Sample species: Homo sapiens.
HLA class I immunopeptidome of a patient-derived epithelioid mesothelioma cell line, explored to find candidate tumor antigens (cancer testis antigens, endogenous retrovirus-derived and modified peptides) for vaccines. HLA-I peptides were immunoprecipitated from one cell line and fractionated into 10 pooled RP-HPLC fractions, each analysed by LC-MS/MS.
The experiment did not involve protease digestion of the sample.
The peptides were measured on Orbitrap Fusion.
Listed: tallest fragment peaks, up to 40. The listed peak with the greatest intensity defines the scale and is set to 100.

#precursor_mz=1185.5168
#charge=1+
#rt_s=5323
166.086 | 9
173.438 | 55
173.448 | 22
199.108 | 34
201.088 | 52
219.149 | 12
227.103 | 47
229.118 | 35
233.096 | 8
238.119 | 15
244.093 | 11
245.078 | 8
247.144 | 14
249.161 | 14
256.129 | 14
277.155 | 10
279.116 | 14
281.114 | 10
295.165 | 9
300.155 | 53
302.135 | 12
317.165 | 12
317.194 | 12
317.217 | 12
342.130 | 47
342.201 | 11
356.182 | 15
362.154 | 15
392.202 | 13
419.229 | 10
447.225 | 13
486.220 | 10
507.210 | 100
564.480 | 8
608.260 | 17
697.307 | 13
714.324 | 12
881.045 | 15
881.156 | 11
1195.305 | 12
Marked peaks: y1 at 166.09 | b2 at 201.09 | y2 at 281.11 | b3 at 300.16 | internal PED at 342.13 | a4 at 419.23 | b4 at 447.23 | y4 at 507.21 | y5 at 608.26
Candidate: AEVFMTPEDF
P(correct): 0.99
Runners-up: none
Modifications: none
Chemical formula: C54H76N10O18S
Share of listed intensity explained: 38%
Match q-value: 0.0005
Protein match: Calcium uptake protein 1, mitochondrial (MICU1, Q9BPX6)
Residues: 143-152